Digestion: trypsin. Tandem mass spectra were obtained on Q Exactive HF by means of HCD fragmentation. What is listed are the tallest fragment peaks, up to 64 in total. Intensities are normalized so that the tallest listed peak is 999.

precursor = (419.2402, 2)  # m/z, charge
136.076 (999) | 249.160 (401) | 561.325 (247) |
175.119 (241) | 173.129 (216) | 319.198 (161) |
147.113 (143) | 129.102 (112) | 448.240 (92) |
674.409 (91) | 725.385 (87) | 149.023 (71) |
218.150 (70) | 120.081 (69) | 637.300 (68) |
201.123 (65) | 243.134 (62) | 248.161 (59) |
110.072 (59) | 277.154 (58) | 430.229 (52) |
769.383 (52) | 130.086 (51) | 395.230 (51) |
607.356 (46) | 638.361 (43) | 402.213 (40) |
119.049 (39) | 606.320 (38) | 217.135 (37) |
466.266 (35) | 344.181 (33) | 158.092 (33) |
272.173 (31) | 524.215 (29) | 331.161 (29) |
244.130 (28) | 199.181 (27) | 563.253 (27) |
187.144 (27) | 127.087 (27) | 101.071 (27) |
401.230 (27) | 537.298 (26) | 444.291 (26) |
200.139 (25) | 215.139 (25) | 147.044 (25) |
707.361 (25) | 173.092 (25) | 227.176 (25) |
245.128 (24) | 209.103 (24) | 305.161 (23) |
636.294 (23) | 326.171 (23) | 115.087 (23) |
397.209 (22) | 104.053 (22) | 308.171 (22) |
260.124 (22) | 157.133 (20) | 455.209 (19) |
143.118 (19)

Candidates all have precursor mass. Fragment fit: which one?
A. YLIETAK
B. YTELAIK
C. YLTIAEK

The peptide is YLIETAK (A). Per candidate, the matched b and y ions number 7 for A, 2 for B and 4 for C.

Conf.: very strong, 99%
Explained peaks:
mz,ion
136.076,immonium Y
249.160,a2
561.325,y5
319.198,y3
147.113,y1
129.102,y1-H2O
448.240,y4
674.409,y6
218.150,y2
201.123,y2-NH3
243.134,int(IE)
277.154,b2
430.229,y4-H2O
130.086,y1-NH3
344.181,int(IET)
199.181,int(LI-CO)
200.139,y2-H2O
215.139,int(IE-CO)
173.092,int(TA)
227.176,int(LI)
326.171,int(IET-H2O)